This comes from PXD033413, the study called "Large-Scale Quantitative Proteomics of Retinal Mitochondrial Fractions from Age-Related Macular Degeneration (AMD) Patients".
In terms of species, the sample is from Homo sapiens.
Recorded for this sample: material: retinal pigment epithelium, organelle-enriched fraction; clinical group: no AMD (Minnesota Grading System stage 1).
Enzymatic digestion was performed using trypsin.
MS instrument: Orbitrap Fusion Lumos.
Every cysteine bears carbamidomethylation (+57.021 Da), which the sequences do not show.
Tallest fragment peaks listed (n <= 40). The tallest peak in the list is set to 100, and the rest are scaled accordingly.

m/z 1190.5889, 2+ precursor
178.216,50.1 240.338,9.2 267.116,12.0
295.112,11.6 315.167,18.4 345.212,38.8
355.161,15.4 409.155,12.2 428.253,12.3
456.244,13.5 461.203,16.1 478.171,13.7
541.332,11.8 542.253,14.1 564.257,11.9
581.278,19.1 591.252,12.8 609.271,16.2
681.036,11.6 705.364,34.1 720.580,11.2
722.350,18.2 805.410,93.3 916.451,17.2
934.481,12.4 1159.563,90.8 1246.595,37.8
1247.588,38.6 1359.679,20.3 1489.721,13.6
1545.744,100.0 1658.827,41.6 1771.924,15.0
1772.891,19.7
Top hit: YMNSLLIGELSPEQPSFEPTK, high, 99%
Modifications: none | Chemical formula: C107H166N24O35S | Mass error: -1.5 ppm | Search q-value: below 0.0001 | Protein: Acyl-CoA (8-3)-desaturase (FADS1, O60427) | Protein's organism: Homo sapiens | Order not shown by the fragments: Y1-M2, S4-L5, G8-E9, P12-Q14, P15-E18, P19-K21
Peak labels:
| m/z | ion |
|---|---|
| 267.116 | a2 |
| 295.112 | b2 |
| 315.167 | int(NSL) |
| 345.212 | y3 |
| 355.161 | int(PEQ) |
| 409.155 | b3 |
| 428.253 | int(NSLL) |
| 456.244 | y4-H2O |
| 461.203 | int(PSFE) |
| 478.171 | b4-H2O |
| 581.278 | a5 |
| 609.271 | b5 |
| 722.350 | b6 |
| 805.410 | y7 |
| 934.481 | y17-NH3²⁺ |
| 1159.563 | y10 |
| 1246.595 | y11 |
| 1359.679 | y12 |
| 1545.744 | y14 |
| 1658.827 | y15 |
| 1771.924 | y16 |